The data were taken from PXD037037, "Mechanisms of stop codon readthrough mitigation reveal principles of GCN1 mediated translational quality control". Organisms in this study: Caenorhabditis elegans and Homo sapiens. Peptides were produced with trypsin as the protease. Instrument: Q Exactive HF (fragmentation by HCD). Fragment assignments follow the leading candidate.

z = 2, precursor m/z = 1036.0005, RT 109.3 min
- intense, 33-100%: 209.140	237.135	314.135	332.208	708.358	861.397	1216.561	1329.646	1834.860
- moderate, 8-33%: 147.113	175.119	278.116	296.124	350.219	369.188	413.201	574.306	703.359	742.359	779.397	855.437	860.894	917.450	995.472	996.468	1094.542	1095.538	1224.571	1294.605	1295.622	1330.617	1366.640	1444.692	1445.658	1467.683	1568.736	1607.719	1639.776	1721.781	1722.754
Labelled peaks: 175.119 y(1) +R | 574.306 y(4) +YVH | 703.359 y(5) +E | 917.450 y(7) +VD | 1216.561 y(10) +PSD | 1329.646 y(11) +L | 1721.781 y(14) +NYD | 861.397 y(14)^2 | 1834.860 y(15) +I | 237.135 b(2) +HV | 350.219 b(3) +I | 742.359 b(6) +NYD | 855.437 b(7) +L | 332.208 b(3)-H2O | 209.140 a(2) | 278.116 int. NY | 413.201 int. DLPS
ID: HVINYDLPSDVDEYVHR
Confidence: 99%
Could also be: n/a
PTMs: none | Elemental formula: C92H135N25O30 | Monoisotopic mass: 2069.9807 Da | Error: +2.8 ppm | Species: Caenorhabditis elegans | Order not shown by the fragments: H1-V2, N4-D6, P8-D10, V11-D12, Y14-H16